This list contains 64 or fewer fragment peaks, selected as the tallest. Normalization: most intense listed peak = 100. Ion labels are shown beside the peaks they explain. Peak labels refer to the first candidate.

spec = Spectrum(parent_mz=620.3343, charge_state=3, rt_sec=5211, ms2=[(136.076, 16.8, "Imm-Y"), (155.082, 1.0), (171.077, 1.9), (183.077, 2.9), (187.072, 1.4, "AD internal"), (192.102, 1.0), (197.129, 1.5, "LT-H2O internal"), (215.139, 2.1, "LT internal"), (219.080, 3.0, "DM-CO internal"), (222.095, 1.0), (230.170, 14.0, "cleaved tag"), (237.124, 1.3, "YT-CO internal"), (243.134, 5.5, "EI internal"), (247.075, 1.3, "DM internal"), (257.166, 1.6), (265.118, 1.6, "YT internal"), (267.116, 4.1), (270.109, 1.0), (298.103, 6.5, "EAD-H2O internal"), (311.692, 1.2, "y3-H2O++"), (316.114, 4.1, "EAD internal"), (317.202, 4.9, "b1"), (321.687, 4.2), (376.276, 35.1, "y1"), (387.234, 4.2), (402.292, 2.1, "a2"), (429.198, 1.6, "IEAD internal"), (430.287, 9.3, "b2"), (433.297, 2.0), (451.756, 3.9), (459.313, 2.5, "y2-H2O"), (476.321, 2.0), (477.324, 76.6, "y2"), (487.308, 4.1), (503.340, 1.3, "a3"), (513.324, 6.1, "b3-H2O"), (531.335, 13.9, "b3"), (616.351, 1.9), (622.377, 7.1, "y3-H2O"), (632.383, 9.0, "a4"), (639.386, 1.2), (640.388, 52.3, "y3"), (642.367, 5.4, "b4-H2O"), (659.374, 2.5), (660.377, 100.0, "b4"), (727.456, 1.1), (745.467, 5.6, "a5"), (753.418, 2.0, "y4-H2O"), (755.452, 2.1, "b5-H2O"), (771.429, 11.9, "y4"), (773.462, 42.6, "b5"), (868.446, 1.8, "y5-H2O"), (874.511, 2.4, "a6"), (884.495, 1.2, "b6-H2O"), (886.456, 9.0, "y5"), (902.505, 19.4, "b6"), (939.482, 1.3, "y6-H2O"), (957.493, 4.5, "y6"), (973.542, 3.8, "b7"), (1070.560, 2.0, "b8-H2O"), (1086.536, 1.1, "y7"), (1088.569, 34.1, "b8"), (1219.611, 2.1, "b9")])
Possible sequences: {"[+229.1629]-SLTEIEADMYTK[+229.1629]": "99%"}
Mods: a TMT 6/10/11-plex tag on the N-terminus and a TMT 6/10/11-plex tag on K12
Monoisotopic mass: 1857.9800 Da
Precursor error: +0.6 ppm
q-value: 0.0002
Observed mass: 1857.981 Da
Order not shown by the fragments: none

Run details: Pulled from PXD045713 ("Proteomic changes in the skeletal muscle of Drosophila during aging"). Sample species: Drosophila melanogaster. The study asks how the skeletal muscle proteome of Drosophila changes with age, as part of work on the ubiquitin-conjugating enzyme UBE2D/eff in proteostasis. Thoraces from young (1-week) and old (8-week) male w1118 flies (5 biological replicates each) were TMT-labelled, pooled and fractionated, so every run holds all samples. Sample conditions: run type: fraction series; strain: w1118; material: thorax (skeletal muscle), male; mixed conditions: age 1 week and 8 weeks; fraction: 13. Digestion was done with trypsin. MS instrument: Orbitrap Fusion | fragmentation: HCD.